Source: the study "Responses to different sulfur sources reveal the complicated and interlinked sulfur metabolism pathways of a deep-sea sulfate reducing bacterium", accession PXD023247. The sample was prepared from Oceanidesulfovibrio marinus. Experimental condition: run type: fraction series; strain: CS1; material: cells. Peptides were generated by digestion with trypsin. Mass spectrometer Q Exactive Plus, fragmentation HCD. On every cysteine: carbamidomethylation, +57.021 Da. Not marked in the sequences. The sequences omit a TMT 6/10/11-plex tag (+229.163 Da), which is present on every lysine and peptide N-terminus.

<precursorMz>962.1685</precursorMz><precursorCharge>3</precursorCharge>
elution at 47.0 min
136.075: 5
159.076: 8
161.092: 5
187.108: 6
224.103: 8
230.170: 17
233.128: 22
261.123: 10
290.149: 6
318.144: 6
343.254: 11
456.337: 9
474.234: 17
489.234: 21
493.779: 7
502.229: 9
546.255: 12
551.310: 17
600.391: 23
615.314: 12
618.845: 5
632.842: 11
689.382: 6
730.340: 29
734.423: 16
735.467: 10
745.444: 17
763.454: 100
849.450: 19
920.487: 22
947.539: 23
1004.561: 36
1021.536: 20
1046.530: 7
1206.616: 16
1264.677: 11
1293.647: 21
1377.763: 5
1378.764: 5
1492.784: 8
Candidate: ILGSYPSGPYLDVSGQTADKESAA, probability 0.99
Precursor mass error: -2.5 ppm; Intensity explained: 78%; Bonds covered: 16 of 23; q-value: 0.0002; Measured neutral mass: 2883.484 Da; Residues the ladder does not order: G3-S4, P6-S7, P9-Y10, G15-Q16, K20-S22
Explained peaks:
y2: 161.092
y5: 734.423
y6: 849.450
y7: 920.487
y8: 1021.536
y10: 1206.616
y11: 1293.647
b1: 343.254
b2: 456.337
b4: 600.391
b5: 763.454
b7: 947.539
b8: 1004.561
b10: 1264.677
b11: 1377.763
b12: 1492.784
b5-H2O: 745.444
int. SA: 159.076
int. VS: 187.108
int. YP-CO: 233.128
int. YP: 261.123
int. GPY: 318.144
int. PYLD: 489.234
int. PSGPY: 502.229
int. PSGPYL: 615.314
Y immonium: 136.075
whole tag: 230.170
b11 13C: 1378.764